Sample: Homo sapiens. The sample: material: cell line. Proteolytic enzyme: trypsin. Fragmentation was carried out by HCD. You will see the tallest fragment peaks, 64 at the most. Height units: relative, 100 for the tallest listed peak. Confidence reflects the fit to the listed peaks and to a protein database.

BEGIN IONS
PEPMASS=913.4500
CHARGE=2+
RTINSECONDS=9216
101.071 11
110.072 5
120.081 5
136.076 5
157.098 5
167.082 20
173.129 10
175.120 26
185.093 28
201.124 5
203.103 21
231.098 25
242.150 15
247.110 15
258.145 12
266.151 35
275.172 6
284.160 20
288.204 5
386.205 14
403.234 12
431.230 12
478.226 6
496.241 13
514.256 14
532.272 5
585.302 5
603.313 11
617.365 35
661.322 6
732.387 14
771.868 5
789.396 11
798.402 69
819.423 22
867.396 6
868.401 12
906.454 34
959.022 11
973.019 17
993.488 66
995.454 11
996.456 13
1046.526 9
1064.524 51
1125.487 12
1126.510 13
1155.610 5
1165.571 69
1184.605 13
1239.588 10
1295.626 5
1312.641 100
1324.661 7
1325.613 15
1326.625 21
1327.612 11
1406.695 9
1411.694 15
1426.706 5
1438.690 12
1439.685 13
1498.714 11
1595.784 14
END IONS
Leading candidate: TEPSVFTASSSN[+0.9840]SELIR (0.99)
Modified residues: deamidation on N12
Elemental formula: C77H124N20O31
Intensity explained: 66%
Bond coverage: 11 of 16
From protein: Deubiquitinating protein VCPIP1 (VCPIP1, Q96JH7)
Taxon: Homo sapiens
Measured neutral mass: 1824.885 Da
Order not fixed by the main ion series: T1-E2, P3-V5, S13-L15
Matched peaks: 120.08 is imm(F); 157.10 is internal PS-CO; 167.08 is internal PS-H2O; 175.12 is y(1); 185.09 is internal PS; 203.10 is a(2); 231.10 is b(2); 266.15 is internal PSV-H2O; 284.16 is internal PSV; 288.20 is y(2); 431.23 is internal PSVF; 496.24 is b(5)-H2O; 514.26 is b(5); 603.31 is internal PSVFTA; 617.37 is y(5); 661.32 is b(6); 732.39 is y(6); 789.40 is y(15)-H2O++; 798.40 is y(15)++; 819.42 is y(7); 906.45 is y(8); 993.49 is y(9); 1064.52 is y(10); 1165.57 is y(11); 1295.63 is y(12)-NH3; 1312.64 is y(12); 1595.78 is y(15)